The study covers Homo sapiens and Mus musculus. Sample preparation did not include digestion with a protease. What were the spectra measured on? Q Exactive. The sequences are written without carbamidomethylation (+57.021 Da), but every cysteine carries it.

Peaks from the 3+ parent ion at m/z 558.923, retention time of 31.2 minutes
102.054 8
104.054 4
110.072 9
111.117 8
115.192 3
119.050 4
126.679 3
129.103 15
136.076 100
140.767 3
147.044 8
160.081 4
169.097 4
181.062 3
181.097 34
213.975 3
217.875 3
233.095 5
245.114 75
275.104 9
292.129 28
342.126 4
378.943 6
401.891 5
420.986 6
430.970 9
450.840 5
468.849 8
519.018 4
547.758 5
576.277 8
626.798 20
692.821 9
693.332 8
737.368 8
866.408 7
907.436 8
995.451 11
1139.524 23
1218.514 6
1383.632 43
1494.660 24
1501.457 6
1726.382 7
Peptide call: YQMTGVEEGARAHPE
Chance of being right: 99%
Other contenders: -
Molecular formula: C70H107N21O25S; Explained intensity: 61%; Backbone bonds with an ion: 7 of 14; Stretches of unproven order: Y1-Q2, V6-E7, G9-H13, P14-E15
Peak labels:
102.054 8 imm. E
104.054 4 imm. M
110.072 9 imm. H
111.117 8 none
115.192 3 none
119.050 4 none
126.679 3 none
129.103 15 none
136.076 100 imm. Y
140.767 3 none
147.044 8 none
160.081 4 none
169.097 4 none
181.062 3 none
181.097 34 none
213.975 3 none
217.875 3 none
233.095 5 MT internal
245.114 75 y2
275.104 9 b2-NH3
292.129 28 b2
342.126 4 none
378.943 6 none
401.891 5 none
420.986 6 none
430.970 9 none
450.840 5 none
468.849 8 none
519.018 4 none
547.758 5 y10^2+
576.277 8 y11^2+
626.798 20 y12^2+
692.821 9 none
693.332 8 none
737.368 8 y7
866.408 7 y8
907.436 8 none
995.451 11 none
1139.524 23 none
1218.514 6 none
1383.632 43 y13
1494.660 24 y14-NH3
1501.457 6 none
1726.382 7 none